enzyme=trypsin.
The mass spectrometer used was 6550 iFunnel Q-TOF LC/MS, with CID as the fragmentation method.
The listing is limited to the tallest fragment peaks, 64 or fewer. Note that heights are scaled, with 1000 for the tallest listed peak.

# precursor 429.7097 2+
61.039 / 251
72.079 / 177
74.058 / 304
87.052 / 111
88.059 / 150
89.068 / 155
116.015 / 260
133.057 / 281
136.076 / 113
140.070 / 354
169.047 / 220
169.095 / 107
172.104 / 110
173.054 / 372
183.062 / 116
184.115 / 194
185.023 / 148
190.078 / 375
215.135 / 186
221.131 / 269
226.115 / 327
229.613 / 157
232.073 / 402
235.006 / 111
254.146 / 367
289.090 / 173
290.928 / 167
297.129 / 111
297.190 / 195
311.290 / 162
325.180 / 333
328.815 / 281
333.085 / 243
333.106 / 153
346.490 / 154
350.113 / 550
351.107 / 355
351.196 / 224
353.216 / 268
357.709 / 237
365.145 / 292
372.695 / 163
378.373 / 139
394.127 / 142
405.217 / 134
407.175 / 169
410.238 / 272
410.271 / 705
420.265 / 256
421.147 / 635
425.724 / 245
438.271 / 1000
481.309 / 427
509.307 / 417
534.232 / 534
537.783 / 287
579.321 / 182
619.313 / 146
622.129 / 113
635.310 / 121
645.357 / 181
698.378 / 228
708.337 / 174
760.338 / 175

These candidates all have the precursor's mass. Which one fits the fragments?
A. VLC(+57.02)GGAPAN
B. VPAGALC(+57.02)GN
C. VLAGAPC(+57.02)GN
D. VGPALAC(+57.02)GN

Option D.

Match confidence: high, 95%
Fragment annotation: 350.113 y3 +C(+57.02)GN | 421.147 y4 +A | 534.232 y5 +L | 254.146 b3 +VGP | 438.271 b5 +AL | 509.307 b6 +A | 173.054 y2-NH3 | 333.085 y3-NH3 | 420.265 b5-H2O | 708.337 b8-H2O | 481.309 a6 | 353.216 PALA internal | 72.079 immonium V